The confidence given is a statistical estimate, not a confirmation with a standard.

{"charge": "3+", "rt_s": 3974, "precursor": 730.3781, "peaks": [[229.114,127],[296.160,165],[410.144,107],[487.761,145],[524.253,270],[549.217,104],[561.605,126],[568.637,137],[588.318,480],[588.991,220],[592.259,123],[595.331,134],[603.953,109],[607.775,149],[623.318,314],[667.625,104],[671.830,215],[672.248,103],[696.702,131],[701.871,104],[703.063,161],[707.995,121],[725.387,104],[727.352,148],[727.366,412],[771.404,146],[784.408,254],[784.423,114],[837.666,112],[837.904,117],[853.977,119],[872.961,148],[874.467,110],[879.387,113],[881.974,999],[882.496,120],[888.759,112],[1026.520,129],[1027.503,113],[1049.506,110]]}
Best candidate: [Gln->pyro-Glu]-QALMPVILQDAPSAPGHAPHR
Probability correct: 90%
Modifications: cyclisation to pyroglutamate on the N-terminus
Calculated monoisotopic mass: 2188.1211 Da
Error: -4.0 ppm
Matched intensity: 36%
Bonds covered: 7 of 20
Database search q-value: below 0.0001
Source protein: Serine/threonine-protein kinase D2 (PRKD2, Q9BZL6)
Neutral mass: 2188.112 Da
Stretches of unproven order: Q1-L3, L8-A11, P12-A14, P15-R21
Peaks accounted for: b(3) (296.16), b(5) (524.25), b(6) (623.32), y(14)^2 (727.37), y(7) (771.40), y(17)-H2O^2 (872.96), y(17)^2 (881.97), y(10) (1026.52)

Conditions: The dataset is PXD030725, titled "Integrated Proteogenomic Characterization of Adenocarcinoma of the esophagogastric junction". This one is from Homo sapiens. The sample: material: esophagogastric junction tissue. The proteins underwent trypsin digestion. Acquisition was done on autoflex.